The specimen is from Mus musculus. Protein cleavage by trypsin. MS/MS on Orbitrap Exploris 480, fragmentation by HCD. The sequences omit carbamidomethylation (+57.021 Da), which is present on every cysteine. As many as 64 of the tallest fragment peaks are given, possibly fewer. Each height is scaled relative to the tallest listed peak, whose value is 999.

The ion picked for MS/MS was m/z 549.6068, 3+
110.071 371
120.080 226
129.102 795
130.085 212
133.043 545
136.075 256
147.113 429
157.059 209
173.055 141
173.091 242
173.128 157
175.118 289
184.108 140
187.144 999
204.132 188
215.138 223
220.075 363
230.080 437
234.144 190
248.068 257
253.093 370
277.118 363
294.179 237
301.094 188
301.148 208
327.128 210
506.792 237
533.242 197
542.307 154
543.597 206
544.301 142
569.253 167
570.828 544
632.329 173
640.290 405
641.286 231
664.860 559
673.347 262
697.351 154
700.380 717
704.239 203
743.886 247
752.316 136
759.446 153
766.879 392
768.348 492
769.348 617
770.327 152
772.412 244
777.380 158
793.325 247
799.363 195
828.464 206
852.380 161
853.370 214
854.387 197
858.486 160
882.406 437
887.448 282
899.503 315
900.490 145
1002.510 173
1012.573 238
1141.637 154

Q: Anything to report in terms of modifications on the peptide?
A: No, none.

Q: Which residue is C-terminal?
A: The residue is lysine (K).

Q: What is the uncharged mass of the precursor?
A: (m/z − 1.00728) × 3 = 1645.799 Da.

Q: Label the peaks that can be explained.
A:
  147.113 y1 +K
  234.144 y2 +S
  544.301 y6
  828.464 y8 +QR
  899.503 y9 +A
  1012.573 y10 +L
  506.792 y10^2+
  542.307 y11^2+ +A
  570.828 y12^2+ +G
  664.860 y14^2+ +GM
  700.380 y15^2+ +A
  743.886 y16^2+ +S
  248.068 b2 +CS
  129.102 y1-H2O
  130.085 y1-NH3
  301.094 b3-H2O
  133.043 a1
  220.075 a2
  543.597 precursor-H2O^3+
  301.148 internal-GGVS

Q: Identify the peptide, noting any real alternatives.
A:
1. CSAGMGALAQRPGGVSK, probability 0.99

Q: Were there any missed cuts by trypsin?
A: None.